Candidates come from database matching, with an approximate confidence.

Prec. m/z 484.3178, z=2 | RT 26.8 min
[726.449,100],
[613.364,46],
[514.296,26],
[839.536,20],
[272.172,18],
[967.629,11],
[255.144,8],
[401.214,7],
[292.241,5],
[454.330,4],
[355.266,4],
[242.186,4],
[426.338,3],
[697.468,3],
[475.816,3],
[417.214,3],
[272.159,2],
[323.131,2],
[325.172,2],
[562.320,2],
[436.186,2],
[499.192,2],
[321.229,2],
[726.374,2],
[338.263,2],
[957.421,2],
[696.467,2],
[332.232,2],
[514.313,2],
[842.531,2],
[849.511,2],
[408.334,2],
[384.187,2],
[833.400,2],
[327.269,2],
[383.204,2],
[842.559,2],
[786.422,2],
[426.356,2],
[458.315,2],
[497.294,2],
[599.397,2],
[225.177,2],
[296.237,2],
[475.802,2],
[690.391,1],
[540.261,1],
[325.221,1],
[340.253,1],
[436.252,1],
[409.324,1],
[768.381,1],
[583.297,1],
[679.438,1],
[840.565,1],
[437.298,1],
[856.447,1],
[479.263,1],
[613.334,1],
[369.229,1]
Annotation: 272.172: y2+ | 401.214: y3+ | 514.296: y4+ | 613.364: y5+ | 726.449: y6+ | 839.536: y7+ | 242.186: b2+ | 355.266: b3+ | 454.330: b4+ | 696.467: b6+ | 255.144: y2-NH3+ | 383.204: y3-H2O+ | 384.187: y3-NH3+ | 679.438: b6-NH3+ | 327.269: a3+ | 475.802: prec-NH3++ | 967.629: prec+
What it could be:
#1 KIIVLEPR - 0.99
Modifications: none; Elemental formula: C45H82N12O11; Calculated monoisotopic mass: 966.6226 Da; Precursor mass error: -1.6 ppm; Share of listed intensity explained: 77%; Bonds covered: 6 of 7; From protein: ATP-dependent helicase hrpB (CCNA_01243, A0A0H3C8Z1); Observed mass: 966.621 Da; Order not fixed by the main ion series: P7-R8

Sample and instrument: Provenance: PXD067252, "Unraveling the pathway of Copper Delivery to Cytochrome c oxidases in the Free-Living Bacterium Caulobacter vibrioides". The sample was sourced from Caulobacter vibrioides NA1000. Sample conditions: strain: NA1000; material: whole cells. Protease: trypsin. For these measurements the instrument was timsTOF Pro.